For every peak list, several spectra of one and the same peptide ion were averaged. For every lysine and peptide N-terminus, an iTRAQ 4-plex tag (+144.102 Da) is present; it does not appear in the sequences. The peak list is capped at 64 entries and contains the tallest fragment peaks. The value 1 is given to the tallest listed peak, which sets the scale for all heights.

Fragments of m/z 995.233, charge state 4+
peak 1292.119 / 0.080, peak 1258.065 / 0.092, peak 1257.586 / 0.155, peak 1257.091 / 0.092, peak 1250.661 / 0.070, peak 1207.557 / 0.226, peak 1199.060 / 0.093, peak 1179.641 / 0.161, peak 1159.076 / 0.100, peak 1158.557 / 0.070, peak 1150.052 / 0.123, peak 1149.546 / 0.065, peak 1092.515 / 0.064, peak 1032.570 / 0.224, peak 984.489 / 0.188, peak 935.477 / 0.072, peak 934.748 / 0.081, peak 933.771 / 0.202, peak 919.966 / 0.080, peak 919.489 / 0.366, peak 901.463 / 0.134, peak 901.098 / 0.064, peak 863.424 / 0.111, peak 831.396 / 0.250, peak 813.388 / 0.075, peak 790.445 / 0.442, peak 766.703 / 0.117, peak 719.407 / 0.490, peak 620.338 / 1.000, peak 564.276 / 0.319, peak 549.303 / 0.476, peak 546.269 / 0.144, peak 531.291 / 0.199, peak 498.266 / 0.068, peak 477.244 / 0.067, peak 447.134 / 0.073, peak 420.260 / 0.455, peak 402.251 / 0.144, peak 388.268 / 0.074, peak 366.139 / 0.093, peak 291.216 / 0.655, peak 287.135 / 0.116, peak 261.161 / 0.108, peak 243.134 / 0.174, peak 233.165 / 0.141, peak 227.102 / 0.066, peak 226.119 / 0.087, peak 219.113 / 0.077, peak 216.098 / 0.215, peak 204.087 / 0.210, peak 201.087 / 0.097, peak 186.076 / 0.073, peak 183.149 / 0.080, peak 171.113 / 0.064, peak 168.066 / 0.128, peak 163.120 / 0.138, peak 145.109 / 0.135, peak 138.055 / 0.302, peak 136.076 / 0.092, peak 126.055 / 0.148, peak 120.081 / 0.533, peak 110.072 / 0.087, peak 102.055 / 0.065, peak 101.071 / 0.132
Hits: {"SSTGSPTS[+79.9663]PINAEKLESEDDVSQAFLEAVAEEK": "80%", "SSTGSPT[+79.9663]SPINAEKLESEDDVSQAFLEAVAEEK": "10%", "SSTGS[+79.9663]PTSPINAEKLESEDDVSQAFLEAVAEEK": "5%"}
Species: Mus musculus
Ions assigned (best match): 291.216: y1+, 420.260: y2+, 549.303: y3+, 620.338: y4+, 719.407: y5+, 790.445: y6+, 919.489: y7+, 1032.570: y8+, 1179.641: y9+, 1250.661: y10+, 477.244: b4+, 564.276: b5+, 863.424: b14++, 919.966: b15++, 984.489: b16++, 1092.515: b18++, 1150.052: b19++, 1207.557: b20++, 1257.091: b21++, 402.251: y2-H2O+, 531.291: y3-H2O+, 546.269: b5-H2O+, 831.396: b8-H3PO4+, 1158.557: b20-H3PO4++, 171.113: internal AV, 201.087: internal AE, 216.098: internal SQ, 219.113: internal AF, 233.165: internal FL-CO, 243.134: internal LE, 261.161: internal FL, 287.135: internal SQA, 447.134: internal SEDD, 101.071: imm Q, 102.055: imm E, 120.081: imm F, 145.109: cleaved tag, 1159.076: b20-H3PO4++ iso1, 1257.586: b21++ iso1

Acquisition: Source species: Mus musculus. Method used for fragmentation: HCD.